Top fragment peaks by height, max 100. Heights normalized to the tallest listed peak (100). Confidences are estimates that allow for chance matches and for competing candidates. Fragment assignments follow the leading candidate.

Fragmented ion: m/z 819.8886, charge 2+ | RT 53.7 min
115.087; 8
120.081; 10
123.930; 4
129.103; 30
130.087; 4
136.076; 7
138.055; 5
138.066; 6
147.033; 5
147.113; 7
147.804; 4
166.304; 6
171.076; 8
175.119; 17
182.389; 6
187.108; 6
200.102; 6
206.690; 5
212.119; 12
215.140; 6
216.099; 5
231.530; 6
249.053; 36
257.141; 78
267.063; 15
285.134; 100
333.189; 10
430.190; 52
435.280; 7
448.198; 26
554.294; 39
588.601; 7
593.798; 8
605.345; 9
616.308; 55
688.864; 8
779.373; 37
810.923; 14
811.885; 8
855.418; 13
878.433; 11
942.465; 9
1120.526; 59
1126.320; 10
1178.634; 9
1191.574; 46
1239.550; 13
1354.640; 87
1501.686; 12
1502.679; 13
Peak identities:
| m/z | ion |
|---|---|
| 285.134 | b2+ |
| 1354.640 | y13+ |
| 257.141 | a2+ |
| 1120.526 | b10+ |
| 616.308 | y6+ |
| 430.190 | b3-H2O+ |
| 1191.574 | y12+ |
| 779.373 | y7+ |
| 448.198 | b3+ |
| 175.119 | y1+ |
| 1502.679 | y14+ 13C |
| 1501.686 | y14+ |
| 878.433 | y8+ |
| 120.081 | imm(F) |
| 333.189 | y3+ |
| 136.076 | imm(Y) |
Proposed peptides:
* HFYAGGQVYPGEASR [0.99]
PTMs: none; Calculated mass: 1637.7587 Da; Precursor error: +2.4 ppm; Source protein: Peroxiredoxin-4 (PRDX4, Q13162); Position in protein: 52-66; Organism: Homo sapiens

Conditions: Species of origin: Homo sapiens. Sample details: material: colon mucosa biopsy; clinical group: rheumatoid arthritis, gastrointestinal healthy; method: label-free LC-MS/MS, Q Exactive Plus, positive DDA. Frag. method: HCD.